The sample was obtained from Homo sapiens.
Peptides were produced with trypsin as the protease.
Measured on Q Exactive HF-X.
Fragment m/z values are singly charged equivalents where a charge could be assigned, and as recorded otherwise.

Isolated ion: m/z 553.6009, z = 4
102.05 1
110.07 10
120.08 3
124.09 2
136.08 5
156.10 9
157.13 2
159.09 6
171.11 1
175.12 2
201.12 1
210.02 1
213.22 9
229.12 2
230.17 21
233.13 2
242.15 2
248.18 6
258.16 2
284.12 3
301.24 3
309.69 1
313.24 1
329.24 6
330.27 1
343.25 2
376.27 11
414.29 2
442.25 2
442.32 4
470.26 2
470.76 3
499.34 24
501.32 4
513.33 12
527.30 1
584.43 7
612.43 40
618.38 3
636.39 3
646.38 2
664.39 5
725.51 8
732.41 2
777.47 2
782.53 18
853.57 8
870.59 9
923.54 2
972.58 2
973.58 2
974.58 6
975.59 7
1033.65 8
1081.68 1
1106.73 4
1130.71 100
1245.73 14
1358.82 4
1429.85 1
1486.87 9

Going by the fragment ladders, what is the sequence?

Precursor (4+) at m/z 553.6009: neutral mass 2210.374 Da.

Series: y; read from: C-terminus; start: water plus a proton (19.018):
y1 376.27: +357.25 = K(+229.16)
y2 513.33: +137.06 = H
y3 870.59: +357.26 = K(+229.16)
y4 1033.65: +163.06 = Y
y5 1130.71: +97.06 = P
y6 1245.73: +115.02 = D
y7 1358.82: +113.09 = L/I
y8 1429.85: +71.03 = A
y9 1486.87: +57.02 = G
Remaining mass between the last y ion and MH+: 724.51 = a gap, not read here

b-ion ladder, read starting at the N-terminus, from a single proton (1.007):
b1 329.24: +328.23 = V with the terminal +229.16
b2 442.32: +113.08 = L/I
b3 499.34: +57.02 = G
b4 612.43: +113.09 = L/I
b5 725.51: +113.08 = L/I
b6 782.53: +57.02 = G
b7 853.57: +71.04 = A
b9 1081.68: +228.11 = perhaps D + L/I, or E + V, or M + P (order unknown)

Calculated mass 2210.376 Da; matched peptide (+229.16)-VLGLLGALDPYK(+229.16)HK(+229.16). Telling L from I takes more than these masses.

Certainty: 99%
Peak annotations:
376.27	y1
513.33	y2
870.59	y3
1033.65	y4
1130.71	y5
1245.73	y6
1358.82	y7
1429.85	y8
1486.87	y9
329.24	b1
442.32	b2
499.34	b3
612.43	b4
725.51	b5
782.53	b6
853.57	b7
1081.68	b9
301.24	a1
584.43	a4
171.11	int(LG)
201.12	int(LD-CO)
229.12	int(LD)
242.15	int(LGA)
618.38	int(PYK(+229.16))
110.07	imm H
136.08	imm Y
230.17	whole tag